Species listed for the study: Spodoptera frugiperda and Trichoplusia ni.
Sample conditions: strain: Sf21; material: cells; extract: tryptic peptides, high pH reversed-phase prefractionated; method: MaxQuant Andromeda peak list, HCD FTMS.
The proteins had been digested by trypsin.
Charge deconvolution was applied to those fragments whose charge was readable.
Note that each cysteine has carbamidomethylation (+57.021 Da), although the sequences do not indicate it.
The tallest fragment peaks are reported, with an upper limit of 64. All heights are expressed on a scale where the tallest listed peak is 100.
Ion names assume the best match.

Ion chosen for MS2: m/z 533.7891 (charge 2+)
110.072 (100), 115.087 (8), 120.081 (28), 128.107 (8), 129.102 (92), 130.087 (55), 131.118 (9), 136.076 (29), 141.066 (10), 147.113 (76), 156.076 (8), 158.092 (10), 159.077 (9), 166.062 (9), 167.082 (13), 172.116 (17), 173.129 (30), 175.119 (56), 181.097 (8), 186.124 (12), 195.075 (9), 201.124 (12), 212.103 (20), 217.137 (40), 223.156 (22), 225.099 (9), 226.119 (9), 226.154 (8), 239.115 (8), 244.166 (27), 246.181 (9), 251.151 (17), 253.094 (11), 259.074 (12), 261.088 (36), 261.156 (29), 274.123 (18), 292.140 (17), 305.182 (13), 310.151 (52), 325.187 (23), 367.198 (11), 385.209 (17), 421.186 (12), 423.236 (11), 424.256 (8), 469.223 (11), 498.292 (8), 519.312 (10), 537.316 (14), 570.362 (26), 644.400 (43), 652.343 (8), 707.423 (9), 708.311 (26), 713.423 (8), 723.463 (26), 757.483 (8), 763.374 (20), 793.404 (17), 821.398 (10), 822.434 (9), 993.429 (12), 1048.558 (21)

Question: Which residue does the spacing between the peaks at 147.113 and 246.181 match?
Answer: The gap amounts to 99.068; the matching residue is valine (V) at residue mass 99.068.

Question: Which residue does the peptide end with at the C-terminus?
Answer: Lysine, i.e. K.

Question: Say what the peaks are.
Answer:
y1 147.113
y2 246.181
y5 570.362
y6 707.423
b6 708.311
b7 821.398
y1-18 129.102
y1-17 130.087
a2 217.137
a7 793.404
internal-PNI 325.187
internal-PNIV 424.256
imm H 110.072

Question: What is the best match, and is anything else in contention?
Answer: {"MLDHPNIVK": "confident"}